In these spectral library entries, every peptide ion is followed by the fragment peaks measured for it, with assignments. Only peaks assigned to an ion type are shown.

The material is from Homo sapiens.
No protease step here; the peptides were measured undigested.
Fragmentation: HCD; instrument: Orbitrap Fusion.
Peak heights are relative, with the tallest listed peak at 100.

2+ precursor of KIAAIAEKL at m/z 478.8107
[84.080,100] "Imm-K-NH3"
[86.096,30] "Imm-L/I"
[715.435,24] "y7"
[256.165,16] "int(IAA)"
[260.196,13] "y2"
[828.518,13] "y8"
[697.424,11] "b7"
[470.298,9] "precursor-NH3++"
[460.276,7] "y4"
[327.202,7] "int(AAIA)"
[101.107,6] "a1"
[497.344,5] "b5"
[644.398,4] "y6"
[242.186,4] "b2"
[389.239,4] "y3"
[224.175,3] "b2-H2O"
[385.208,3] "int(AIAE)"
[568.383,3] "b6"
[243.170,3] "y2-NH3"
[469.349,3] "a5"
[214.191,3] "a2"
[573.361,3] "y5"
[225.159,3] "b2-NH3"
[132.101,3] "y1"
[102.054,3] "Imm-E"
[296.196,2] "b3-NH3"
[371.229,2] "y3-H2O"
[384.260,2] "b4"
[669.429,2] "a7"
[367.233,2] "b4-NH3"
[314.171,2] "int(IAE)"
[825.518,2] "b8"
[329.182,2] "int(AEK)"
[295.212,2] "b3-H2O"
[285.228,2] "a3"
[356.265,2] "a4"
[311.171,2] "int(AEK-H2O)"
[313.223,2] "b3"
[84.044,2] "Imm-E-H2O"
Conf.: high

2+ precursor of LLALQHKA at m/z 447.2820
[86.096,100] "Imm-L/I"
[667.388,37] "y6"
[199.181,36] "a2"
[110.071,28] "Imm-H"
[227.175,19] "b2"
[355.209,11] "y3"
[84.081,10] "Imm-K-NH3"
[596.351,9] "y5"
[334.198,7] "y6++"
[101.071,7] "Imm-Q"
[218.150,6] "y2"
[780.471,5] "y7"
[450.246,5] "int(ALQH)"
[390.740,5] "y7++"
[298.213,4] "b3"
[84.044,4] "Imm-Q-NH3"
[483.268,3] "y4"
[201.123,3] "y2-NH3"
[298.679,3] "y5++"
[465.257,3] "y4-H2O"
[379.208,2] "int(LQH)"
Conf.: high

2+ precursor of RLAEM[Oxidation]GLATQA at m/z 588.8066
[858.450,100] "b8"
[674.328,72] "b6"
[787.412,69] "b7"
[959.498,65] "b9"
[579.800,53] "precursor-H2O++"
[544.282,49] "b10++"
[201.086,34] "y2-NH3"
[535.276,34] "b10-H2O++"
[200.102,34] "y2-H2O"
[218.113,30] "y2"
[86.096,29] "Imm-L/I"
[480.253,26] "b9++"
[230.113,25] "int(TQ)"
[319.160,24] "y3"
[471.246,23] "b9-H2O++"
[830.454,20] "a8"
[610.330,20] "b6-CH4SO"
[941.487,19] "b9-H2O"
[759.417,18] "a7"
[470.271,17] "b4"
[794.452,16] "b8-CH4SO"
[723.415,16] "b7-CH4SO"
[101.070,13] "Imm-Q"
[394.209,12] "b7++"
[84.044,12] "Imm-E-H2O"
[390.198,12] "y4"
[617.307,11] "b5"
[429.729,11] "b8++"
[302.134,9] "y3-NH3"
[646.334,9] "a6"
[895.500,9] "b9-CH4SO"
[442.277,9] "a4"
[341.229,8] "b3"
[309.156,7] "b5++"
[155.081,7] "int(AT-H2O)"
[173.091,6] "int(AT)"
[931.498,6] "a9"
[337.667,6] "b6++"
Conf.: high

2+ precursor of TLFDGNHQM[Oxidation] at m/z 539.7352
[187.144,100] "a2"
[864.330,69] "y7"
[86.096,56] "Imm-L/I"
[215.139,34] "b2"
[84.044,30] "Imm-Q-NH3"
[101.071,24] "Imm-Q"
[120.081,22] "Imm-F"
[102.055,20] "y1-CH4SO"
[717.262,20] "y6"
[432.669,16] "y7++"
[110.071,16] "Imm-H"
[602.236,14] "y5"
[800.331,10] "y7-CH4SO"
[431.171,6] "y3"
[87.055,5] "Imm-N"
Conf.: high